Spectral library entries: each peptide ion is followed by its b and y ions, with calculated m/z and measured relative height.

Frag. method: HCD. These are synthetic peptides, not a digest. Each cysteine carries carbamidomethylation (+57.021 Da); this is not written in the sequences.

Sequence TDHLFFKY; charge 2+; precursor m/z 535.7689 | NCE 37
182.081	609 [y1]
217.082	30 [b2]
310.176	380 [y2]
354.141	999 [b3]
427.732	60 [y6(2+)]
457.245	60 [y3]
467.225	609 [b4]
604.313	50 [y4]
614.293	340 [b5]
717.397	50 [y5]
761.362	100 [b6]
889.457	40 [b7]

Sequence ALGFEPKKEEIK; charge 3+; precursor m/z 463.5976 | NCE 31
147.113	170 [y1]
185.128	140 [b2]
242.150	30 [b3]
436.266	240 [y7(2+)]
500.787	30 [y8(2+)]
574.322	70 [y9(2+)]
602.832	999 [y10(2+)]
646.377	40 [y5]
659.374	140 [y11(2+)]
774.472	30 [y6]
871.525	380 [y7]
1000.546	30 [b9]

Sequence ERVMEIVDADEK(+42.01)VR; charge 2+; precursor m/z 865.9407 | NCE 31
175.119	400 [y1]
286.151	110 [b2]
573.336	859 [y4]
645.302	110 [b5]
758.387	90 [b6]
759.400	999 [y6]
801.419	819 [y13(2+)]
874.427	120 [y7]
972.482	929 [b8]
973.495	330 [y8]
1086.579	450 [y9]
1158.546	839 [b10]
1215.622	110 [y10]
1287.589	160 [b11]
1346.662	280 [y11]
1445.730	120 [y12]

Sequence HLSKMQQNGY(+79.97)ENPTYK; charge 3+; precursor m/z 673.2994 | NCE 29
147.113	430 [y1]
251.150	969 [b2]
310.176	669 [y2]
338.182	110 [b3]
363.192	70 [b6(2+)]
411.224	130 [y3]
427.221	130 [b7(2+)]
466.277	50 [b4]
484.243	130 [b8(2+)]
508.277	779 [y4]
512.753	50 [b9(2+)]
526.210	50 [y8(2+)]
583.232	60 [y9(2+)]
597.318	50 [b5]
622.320	260 [y5]
634.268	140 [b10(2+)]
698.789	250 [b11(2+)]
725.376	160 [b6]
751.362	200 [y6]
755.811	759 [b12(2+)]
776.811	70 [y12(2+)]
804.337	50 [b13(2+)]
840.858	100 [y13(2+)]
853.435	130 [b7]
854.861	80 [b14(2+)]
884.374	999 [y14(2+)]
936.393	40 [b15(2+)]
940.916	519 [y15(2+)]
967.478	50 [b8]
994.392	150 [y7]
1051.413	549 [y8]
1165.456	300 [y9]
1510.615	40 [b12]
1552.614	40 [y12]

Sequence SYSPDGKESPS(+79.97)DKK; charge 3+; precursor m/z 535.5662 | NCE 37
147.113	440 [y1]
251.103	999 [b2]
275.208	899 [y2]
338.135	170 [b3]
390.235	80 [y3]
741.318	60 [y6]

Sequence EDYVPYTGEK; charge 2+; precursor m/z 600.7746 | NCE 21
245.077	60 [b2]
347.674	40 [y6(2+)]
397.208	10 [y7(2+)]
408.140	160 [b3]
434.225	10 [y4]
507.209	80 [b4]
597.288	10 [y5]
694.341	999 [y6]
793.409	70 [y7]
956.472	60 [y8]

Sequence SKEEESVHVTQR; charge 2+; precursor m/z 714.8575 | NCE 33
175.119	150 [y1]
216.134	559 [b2]
303.178	130 [y2]
345.177	270 [b3]
404.225	559 [y3]
474.219	120 [b4]
503.294	420 [y4]
542.773	110 [y9(2+)]
603.262	120 [b5]
607.294	350 [y10(2+)]
640.353	999 [y5]
671.341	230 [y11(2+)]
739.421	310 [y6]
789.362	170 [b7]
826.453	649 [y7]
926.421	170 [b8]
955.496	460 [y8]
1025.490	140 [b9]
1084.538	599 [y9]
1126.537	80 [b10]
1213.581	789 [y10]

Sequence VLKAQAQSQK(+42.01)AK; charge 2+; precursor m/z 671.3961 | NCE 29
147.113	60 [y1]
213.160	90 [b2]
218.150	70 [y2]
341.255	50 [b3]
388.255	70 [y3]
412.292	200 [b4]
516.314	30 [y4]
540.350	100 [b5]
562.825	20 [b10(2+)]
565.320	999 [y10(2+)]
603.346	150 [y5]
611.388	60 [b6]
621.862	250 [y11(2+)]
731.405	140 [y6]
739.446	30 [b7]
802.442	320 [y7]
826.478	20 [b8]
930.500	310 [y8]
954.537	10 [b9]
1001.537	679 [y9]
1124.642	20 [b10]
1129.632	170 [y10]
1195.679	40 [b11]

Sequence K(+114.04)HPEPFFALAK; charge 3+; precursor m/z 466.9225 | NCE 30
147.113	400 [y1]
201.639	20 [y4(2+)]
218.150	649 [y2]
275.173	110 [y5(2+)]
303.653	70 [b4(2+)]
331.234	450 [y3]
352.180	40 [b5(2+)]
380.204	360 [b2]
397.234	509 [y7(2+)]
402.271	839 [y4]
425.714	20 [b6(2+)]
510.282	150 [y9(2+)]
534.767	30 [b8(2+)]
549.340	999 [y5]
578.811	180 [y10(2+)]
606.299	190 [b4]
696.408	450 [y6]
703.352	40 [b5]
793.461	899 [y7]
850.421	100 [b6]
922.503	50 [y8]

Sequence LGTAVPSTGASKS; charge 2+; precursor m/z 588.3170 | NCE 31
106.050	20 [y1]
171.113	50 [b2]
234.145	20 [y2]
272.160	100 [b3]
321.177	20 [y3]
343.198	140 [b4]
367.688	60 [y8(2+)]
417.222	20 [y9(2+)]
442.266	100 [b5]
449.235	20 [y5]
550.283	40 [y6]
637.315	20 [y7]
734.368	999 [y8]
833.436	120 [y9]
904.473	60 [y10]
1005.521	20 [y11]
1062.543	40 [y12]

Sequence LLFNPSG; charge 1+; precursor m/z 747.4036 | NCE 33
163.071	40 [y2]
227.175	460 [b2]
260.124	999 [y3]
374.167	170 [y4]
374.244	130 [b3]
488.287	100 [b4]
521.235	10 [y5]
585.340	10 [b5]

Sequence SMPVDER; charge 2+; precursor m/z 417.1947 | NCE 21
219.080	100 [b2]
304.162	60 [y2]
308.158	999 [y5(2+)]
419.188	40 [y3]
518.257	30 [y4]
615.310	509 [y5]

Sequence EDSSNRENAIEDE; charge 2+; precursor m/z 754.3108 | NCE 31
148.060	559 [y1]
245.077	619 [b2]
263.087	909 [y2]
392.130	280 [y3]
466.689	50 [b8(2+)]
502.207	320 [b9(2+)]
505.214	100 [y4]
576.251	50 [y5]
632.276	70 [y11(2+)]
689.285	100 [b6]
818.328	110 [b7]
932.370	150 [b8]
975.438	180 [y8]
1003.408	789 [b9]
1089.481	160 [y9]
1116.492	999 [b10]
1245.534	500 [b11]
1360.561	70 [b12]

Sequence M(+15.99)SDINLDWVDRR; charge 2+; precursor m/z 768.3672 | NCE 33
175.119	350 [y1]
235.075	120 [b2]
331.220	769 [y2]
350.102	190 [b3]
423.714	30 [y6(2+)]
446.247	30 [y3]
463.186	90 [b4]
480.257	50 [y7(2+)]
537.278	80 [y8(2+)]
577.229	80 [b5]
593.820	999 [y9(2+)]
651.333	80 [y10(2+)]
690.313	70 [b6]
694.849	120 [y11(2+)]
731.395	380 [y5]
805.340	70 [b7]
846.422	40 [y6]
959.506	20 [y7]
1073.549	40 [y8]
1205.514	20 [b10]
1361.615	10 [b11]